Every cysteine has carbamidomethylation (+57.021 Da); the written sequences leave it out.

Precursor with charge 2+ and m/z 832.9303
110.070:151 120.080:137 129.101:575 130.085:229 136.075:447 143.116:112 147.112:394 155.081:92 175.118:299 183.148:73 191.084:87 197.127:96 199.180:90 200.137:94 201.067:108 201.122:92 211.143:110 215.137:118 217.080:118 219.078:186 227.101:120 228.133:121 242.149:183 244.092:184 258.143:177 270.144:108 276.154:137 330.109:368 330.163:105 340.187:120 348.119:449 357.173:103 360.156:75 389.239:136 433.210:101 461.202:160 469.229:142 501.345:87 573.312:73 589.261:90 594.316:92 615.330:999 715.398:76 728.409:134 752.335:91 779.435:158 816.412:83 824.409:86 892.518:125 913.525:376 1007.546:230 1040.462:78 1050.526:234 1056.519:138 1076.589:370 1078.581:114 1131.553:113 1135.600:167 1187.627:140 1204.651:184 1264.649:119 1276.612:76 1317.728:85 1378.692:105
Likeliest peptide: MSELQYGKIPELEK (confident, 99%)
Modifications: none
Precursor mass error: -1.8 ppm
Bonds covered: 10 of 13
Residues whose order the peaks leave open: M1-S2, G7-K8, P10-E11
Peak annotations: 129.101: y1-H2O, 130.085: y1-NH3, 136.075: Y immonium, 147.112: y1, 183.148: IP-CO internal, 191.084: a2, 201.067: b2-H2O, 211.143: IP internal, 217.080: SE internal, 219.078: b2, 227.101: PE internal, 242.149: LQ internal, 258.143: y2-H2O, 276.154: y2, 330.109: b3-H2O, 330.163: SEL internal, 340.187: IPE internal, 348.119: b3, 389.239: y3, 433.210: a4, 461.202: b4, 469.229: b8^2, 589.261: b5, 594.316: y10-NH3^2, 615.330: y5, 728.409: y6, 824.409: parent-NH3^2, 913.525: y8, 1050.526: b9, 1076.589: y9, 1187.627: y10-NH3, 1204.651: y10, 1276.612: b11, 1317.728: y11

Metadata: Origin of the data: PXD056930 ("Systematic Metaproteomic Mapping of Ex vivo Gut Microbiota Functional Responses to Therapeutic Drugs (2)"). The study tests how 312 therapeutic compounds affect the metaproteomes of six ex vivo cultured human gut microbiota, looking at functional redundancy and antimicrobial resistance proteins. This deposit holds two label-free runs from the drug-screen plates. The sample: organism: human gut metagenome; material: feces (ex vivo cultured gut microbiota). Proteins were subjected to digestion with trypsin. Spectra were recorded on Orbitrap Exploris 480 using HCD fragmentation.